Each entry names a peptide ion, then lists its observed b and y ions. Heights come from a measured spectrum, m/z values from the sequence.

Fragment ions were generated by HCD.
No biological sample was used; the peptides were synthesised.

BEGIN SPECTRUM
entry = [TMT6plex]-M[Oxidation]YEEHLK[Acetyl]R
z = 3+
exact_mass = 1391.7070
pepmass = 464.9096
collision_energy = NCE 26
> 175.119 15 <y1>
> 298.187 75 <y4++>
> 345.224 39 <y2>
> 362.709 64 <y5++>
> 377.206 9 <b1>
> 458.309 100 <y3>
> 468.210 49 <b5++>
> 508.762 5 <y7++>
> 524.752 10 <b6++>
> 540.269 17 <b2>
> 595.367 33 <y4>
> 609.805 14 <b7++>
> 669.312 39 <b3>
> 724.410 17 <y5>
> 798.354 36 <b4>
END SPECTRUM

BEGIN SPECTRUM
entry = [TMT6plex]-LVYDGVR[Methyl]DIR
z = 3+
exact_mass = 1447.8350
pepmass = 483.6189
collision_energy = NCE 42
> 175.119 40 <y1>
> 288.203 100 <y2>
> 343.254 31 <b1>
> 365.222 17 <y6++>
> 403.230 7 <y3>
> 442.323 27 <b2>
> 581.327 10 <b8++>
> 605.386 6 <b3>
> 720.413 14 <b4>
> 777.434 9 <b5>
> 876.503 2 <b6>
END SPECTRUM

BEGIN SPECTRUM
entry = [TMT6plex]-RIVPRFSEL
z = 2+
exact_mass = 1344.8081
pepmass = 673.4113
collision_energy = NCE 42
> 132.102 21 <y1>
> 348.177 7 <y3>
> 348.242 7 <b4++>
> 386.271 100 <b1>
> 426.292 60 <b5++>
> 499.355 18 <b2>
> 499.827 11 <b6++>
> 543.343 19 <b7++>
> 598.424 44 <b3>
> 607.864 69 <b8++>
> 695.477 16 <b4>
> 748.399 54 <y6>
> 847.467 62 <y7>
> 960.551 73 <y8>
END SPECTRUM